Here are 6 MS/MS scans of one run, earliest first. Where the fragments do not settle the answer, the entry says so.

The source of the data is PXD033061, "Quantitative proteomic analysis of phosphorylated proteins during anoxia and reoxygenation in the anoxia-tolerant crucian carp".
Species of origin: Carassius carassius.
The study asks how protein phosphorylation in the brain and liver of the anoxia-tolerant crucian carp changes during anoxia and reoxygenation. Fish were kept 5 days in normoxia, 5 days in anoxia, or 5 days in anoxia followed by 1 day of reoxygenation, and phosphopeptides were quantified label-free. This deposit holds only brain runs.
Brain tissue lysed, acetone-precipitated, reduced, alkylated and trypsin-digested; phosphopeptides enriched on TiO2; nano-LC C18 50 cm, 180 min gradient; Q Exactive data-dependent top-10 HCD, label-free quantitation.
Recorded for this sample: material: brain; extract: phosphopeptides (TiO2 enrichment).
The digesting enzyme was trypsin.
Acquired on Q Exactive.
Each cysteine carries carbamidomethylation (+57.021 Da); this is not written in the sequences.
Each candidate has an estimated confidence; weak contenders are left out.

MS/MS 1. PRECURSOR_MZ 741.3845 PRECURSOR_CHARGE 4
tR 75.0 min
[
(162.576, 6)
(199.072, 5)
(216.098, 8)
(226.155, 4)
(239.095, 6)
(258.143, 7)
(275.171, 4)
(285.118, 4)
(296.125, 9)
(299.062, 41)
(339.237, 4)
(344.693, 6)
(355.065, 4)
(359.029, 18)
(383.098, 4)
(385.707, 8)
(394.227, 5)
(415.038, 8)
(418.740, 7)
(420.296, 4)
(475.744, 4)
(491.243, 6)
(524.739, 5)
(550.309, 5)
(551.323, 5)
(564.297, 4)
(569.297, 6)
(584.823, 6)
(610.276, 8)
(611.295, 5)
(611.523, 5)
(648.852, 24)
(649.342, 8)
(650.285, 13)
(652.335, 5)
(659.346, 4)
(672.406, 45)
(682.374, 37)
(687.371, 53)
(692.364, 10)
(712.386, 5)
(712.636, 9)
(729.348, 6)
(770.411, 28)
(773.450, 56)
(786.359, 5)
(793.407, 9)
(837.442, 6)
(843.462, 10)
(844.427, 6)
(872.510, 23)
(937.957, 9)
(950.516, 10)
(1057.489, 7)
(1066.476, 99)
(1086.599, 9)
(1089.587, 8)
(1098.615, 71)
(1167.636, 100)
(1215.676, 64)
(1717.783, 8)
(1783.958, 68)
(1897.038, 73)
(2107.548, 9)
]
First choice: KPLPDHVSIVEPKDEVLPTT[+79.9663]PVSEQK
How sure: 0.90
Error: -0.4 ppm; Stretches of unproven order: K1-P2, P4-D5, S8-E11, P12-V16, P18-T20, P21-V22, S23-E24, Q25-K26
Assignments: 1066.476 -> y_9; 1897.038 -> b_17; 1783.958 -> b_16; 1215.676 -> b_11; 687.371 -> y_6; 682.374 -> internal-PKDEVL; 770.411 -> b_7-NH3; 385.707 -> b_7-NH3++; 1089.587 -> b_20-H3PO4++; 258.143 -> y_2-NH3; 491.243 -> y_4; 344.693 -> b_6++; 551.323 -> b_5; 524.739 -> y_9-H2O++; 394.227 -> b_7++; 339.237 -> b_3; 275.171 -> y_2; 226.155 -> b_2

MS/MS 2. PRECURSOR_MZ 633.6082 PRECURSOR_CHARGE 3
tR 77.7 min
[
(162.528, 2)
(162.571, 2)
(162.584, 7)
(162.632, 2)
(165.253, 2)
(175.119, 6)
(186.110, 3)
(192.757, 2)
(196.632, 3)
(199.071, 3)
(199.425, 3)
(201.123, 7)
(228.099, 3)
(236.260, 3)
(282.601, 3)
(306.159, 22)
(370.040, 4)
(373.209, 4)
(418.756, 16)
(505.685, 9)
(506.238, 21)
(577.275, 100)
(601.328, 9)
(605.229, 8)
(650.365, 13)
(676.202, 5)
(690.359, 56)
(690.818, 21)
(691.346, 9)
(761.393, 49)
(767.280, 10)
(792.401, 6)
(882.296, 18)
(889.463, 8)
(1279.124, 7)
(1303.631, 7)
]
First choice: LSHS[+79.9663]FDDQQAIAAEMR
How sure: 0.85
Also possible: LS[+79.9663]HSFDDQQAIAAEMR (0.10)
The fragments leave the site open.
Error: -0.1 ppm; Stretches of unproven order: L1-S2, H3-D6, A13-E14
Assignments (top candidate): 577.275 -> y_5; 690.359 -> y_6; 761.393 -> y_7; 306.159 -> y_2; 506.238 -> y_4; 882.296 -> b_7; 767.280 -> b_6; 505.685 -> b_8++; 889.463 -> y_8; 605.229 -> b_10++; 201.123 -> b_2; 175.119 -> y_1

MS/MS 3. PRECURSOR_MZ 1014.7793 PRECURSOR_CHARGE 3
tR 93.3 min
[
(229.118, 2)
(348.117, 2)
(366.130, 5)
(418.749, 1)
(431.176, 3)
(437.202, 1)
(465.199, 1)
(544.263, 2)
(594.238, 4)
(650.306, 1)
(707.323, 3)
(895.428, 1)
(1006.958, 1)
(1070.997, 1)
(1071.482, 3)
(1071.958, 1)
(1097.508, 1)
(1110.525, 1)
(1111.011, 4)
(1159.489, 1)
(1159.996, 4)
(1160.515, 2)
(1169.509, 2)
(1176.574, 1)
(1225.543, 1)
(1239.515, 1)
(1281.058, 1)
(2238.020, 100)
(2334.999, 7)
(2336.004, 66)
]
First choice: YSDVEIPPSATGYSYAEDSDSGARS[+79.9663]PLK
How sure: 0.75
Also possible: YSDVEIPPSATGYSYAEDSDS[+79.9663]GARSPLK (0.10); something else (0.15)
The fragments leave the site open.
Assignments (top candidate): 2238.020 -> y_22-H3PO4; 2336.004 -> y_22; 366.130 -> b_3; 594.238 -> b_5; 1159.996 -> y_22-NH3++; 707.323 -> b_6; 431.176 -> internal-SDVE; 348.117 -> b_3-H2O; 229.118 -> internal-VE; 1070.997 -> y_21-H3PO4++; 1281.058 -> y_24-NH3++; 1159.489 -> y_22-H2O++; 1097.508 -> y_10; 465.199 -> b_4; 437.202 -> a_4; 895.428 -> y_8

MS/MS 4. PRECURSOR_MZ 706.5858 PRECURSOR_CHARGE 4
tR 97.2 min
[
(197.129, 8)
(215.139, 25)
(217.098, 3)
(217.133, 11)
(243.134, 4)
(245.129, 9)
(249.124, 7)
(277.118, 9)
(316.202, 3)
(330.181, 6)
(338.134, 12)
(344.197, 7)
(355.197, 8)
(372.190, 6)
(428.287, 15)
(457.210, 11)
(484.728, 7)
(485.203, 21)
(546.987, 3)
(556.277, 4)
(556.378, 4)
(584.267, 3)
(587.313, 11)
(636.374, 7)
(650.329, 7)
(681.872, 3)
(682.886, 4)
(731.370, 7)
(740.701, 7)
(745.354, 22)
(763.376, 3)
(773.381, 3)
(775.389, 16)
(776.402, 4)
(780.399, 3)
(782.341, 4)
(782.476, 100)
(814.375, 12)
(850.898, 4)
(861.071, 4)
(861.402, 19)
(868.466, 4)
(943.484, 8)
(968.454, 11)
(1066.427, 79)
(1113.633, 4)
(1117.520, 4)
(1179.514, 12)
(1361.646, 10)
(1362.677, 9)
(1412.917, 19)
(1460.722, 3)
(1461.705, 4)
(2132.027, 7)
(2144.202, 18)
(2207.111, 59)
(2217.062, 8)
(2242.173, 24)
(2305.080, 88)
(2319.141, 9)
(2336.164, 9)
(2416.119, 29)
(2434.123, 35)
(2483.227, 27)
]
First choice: ELFESSFGFQKQDS[+79.9663]PIKTSPVSER
How sure: 0.85
Also possible: something else (0.15)
Error: -0.8 ppm; Stretches of unproven order: E1-L2, S5-S14, P15-K17, T18-S19, P20-R24
Assignments: 2305.080 -> y_20; 2207.111 -> y_20-H3PO4; 2434.123 -> y_21; 2416.119 -> b_21-NH3; 2483.227 -> y_22-H3PO4; 215.139 -> a_2; 775.389 -> y_7; 587.313 -> y_5; 2336.164 -> y_21-H3PO4; 943.484 -> y_17-H3PO4++; 372.190 -> b_3-H2O; 861.071 -> y_22+++; 1113.633 -> y_10; 243.134 -> b_2

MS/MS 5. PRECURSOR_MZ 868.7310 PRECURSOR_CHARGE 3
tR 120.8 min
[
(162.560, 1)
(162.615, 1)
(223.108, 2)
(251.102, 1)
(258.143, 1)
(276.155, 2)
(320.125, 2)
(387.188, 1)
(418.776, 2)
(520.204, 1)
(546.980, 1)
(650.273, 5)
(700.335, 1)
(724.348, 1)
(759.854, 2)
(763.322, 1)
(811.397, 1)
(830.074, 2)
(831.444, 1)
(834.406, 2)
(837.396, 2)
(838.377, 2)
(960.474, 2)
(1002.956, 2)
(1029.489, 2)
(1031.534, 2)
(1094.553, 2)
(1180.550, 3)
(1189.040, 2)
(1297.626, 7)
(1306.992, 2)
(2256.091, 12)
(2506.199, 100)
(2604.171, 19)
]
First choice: SYS[+79.9663]EAKDIIGYHEAEIEALEEK
How sure: 0.85
Also possible: something else (0.15)
Error: +1.2 ppm; Stretches of unproven order: S1-Y2, S3-Y11, H12-E15, I16-E20, E21-K22
Assignments: 2604.171 -> precursor; 2256.091 -> y_20-H3PO4; 1297.626 -> y_11; 1180.550 -> b_21-H3PO4++; 320.125 -> b_3-H3PO4; 276.155 -> y_2; 223.108 -> a_2; 838.377 -> b_15-H3PO4++; 520.204 -> b_5-H3PO4; 831.444 -> y_7; 258.143 -> y_2-H2O; 251.102 -> b_2; 763.322 -> b_7-H3PO4; 387.188 -> y_3-H2O

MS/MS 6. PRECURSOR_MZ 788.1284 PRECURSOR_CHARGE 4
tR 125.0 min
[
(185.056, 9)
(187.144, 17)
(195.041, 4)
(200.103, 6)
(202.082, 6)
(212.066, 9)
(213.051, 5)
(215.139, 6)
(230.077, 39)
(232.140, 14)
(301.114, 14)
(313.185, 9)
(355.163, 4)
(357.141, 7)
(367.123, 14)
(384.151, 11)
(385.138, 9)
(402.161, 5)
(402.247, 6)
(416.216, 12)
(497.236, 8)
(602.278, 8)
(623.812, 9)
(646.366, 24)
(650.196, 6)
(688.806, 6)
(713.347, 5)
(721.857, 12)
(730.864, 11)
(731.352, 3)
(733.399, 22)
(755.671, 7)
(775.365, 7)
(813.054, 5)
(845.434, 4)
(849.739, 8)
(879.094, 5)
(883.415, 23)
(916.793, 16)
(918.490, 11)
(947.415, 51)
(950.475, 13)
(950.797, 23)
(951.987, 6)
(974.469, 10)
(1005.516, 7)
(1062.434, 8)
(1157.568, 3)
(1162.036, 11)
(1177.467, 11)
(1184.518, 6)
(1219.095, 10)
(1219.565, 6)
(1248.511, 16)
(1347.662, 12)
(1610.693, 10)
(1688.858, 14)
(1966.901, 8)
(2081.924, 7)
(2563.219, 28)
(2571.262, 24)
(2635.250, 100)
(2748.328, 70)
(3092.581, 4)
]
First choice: DNATLAQLLQDKLDAYKADDPTM[+15.9949]GEGPDK
How sure: 0.99
Error: -0.8 ppm; Stretches of unproven order: D1-N2, A6-L8, L9-Q10, K12-D14, A15-Y16, P21-M23, G24-E25, G26-K29
Assignments: 2635.250 -> y_24; 2748.328 -> y_25; 947.415 -> y_9; 230.077 -> b_2; 2571.262 -> y_24-CH4SO; 883.415 -> y_9-CH4SO; 187.144 -> internal-TL-CO; 1248.511 -> y_12; 916.793 -> y_25+++; 301.114 -> b_3; 950.475 -> y_26+++; 416.216 -> y_4; 384.151 -> b_4-H2O; 1177.467 -> y_11; 1162.036 -> y_21++; 730.864 -> y_27++++; 1610.693 -> y_15; 313.185 -> internal-LAQ; 212.066 -> b_2-H2O; 385.138 -> b_4-NH3; 1966.901 -> y_18; 497.236 -> b_5-H2O; 602.278 -> y_6; 1062.434 -> y_10; 2081.924 -> y_19; 202.082 -> a_2; 215.139 -> internal-TL; 688.806 -> y_13++; 200.103 -> internal-AQ; 402.161 -> b_4; 213.051 -> b_2-NH3; 879.094 -> y_24+++